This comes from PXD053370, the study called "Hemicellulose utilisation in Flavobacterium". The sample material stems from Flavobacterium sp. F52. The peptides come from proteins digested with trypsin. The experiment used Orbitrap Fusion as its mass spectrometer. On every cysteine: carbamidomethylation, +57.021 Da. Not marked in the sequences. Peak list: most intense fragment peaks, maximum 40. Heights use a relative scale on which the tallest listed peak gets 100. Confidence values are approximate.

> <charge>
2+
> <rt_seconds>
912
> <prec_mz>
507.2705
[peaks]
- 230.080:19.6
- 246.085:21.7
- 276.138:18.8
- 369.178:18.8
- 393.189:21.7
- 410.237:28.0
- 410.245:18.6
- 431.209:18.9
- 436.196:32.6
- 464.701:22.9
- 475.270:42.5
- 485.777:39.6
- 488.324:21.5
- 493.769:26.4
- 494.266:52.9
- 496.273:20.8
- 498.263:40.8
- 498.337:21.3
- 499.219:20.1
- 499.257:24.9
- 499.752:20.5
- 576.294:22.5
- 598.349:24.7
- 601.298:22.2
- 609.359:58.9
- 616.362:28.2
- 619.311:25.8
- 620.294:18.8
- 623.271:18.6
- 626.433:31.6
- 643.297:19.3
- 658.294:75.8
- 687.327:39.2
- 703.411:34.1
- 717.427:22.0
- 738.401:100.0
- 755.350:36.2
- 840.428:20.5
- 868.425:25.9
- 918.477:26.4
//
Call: M(ox)KELTFTK
How sure: near certain, 98%
Modifications: oxidation on M1; Chemical formula: C45H76N10O14S; Calculated monoisotopic mass: 1012.5263 Da; Backbone bonds with an ion: 4 of 7; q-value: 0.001; Observed mass: 1012.526 Da; Order taken from the database: M1-K2, F6-K8
Peak annotations:
ion	m/z
y4	496.273
y5	609.359
y6	738.401
b2	276.138
b5	619.311
b5-H2O	601.298
precursor-CH4SO^2+	475.270
precursor-H2O^2+	498.263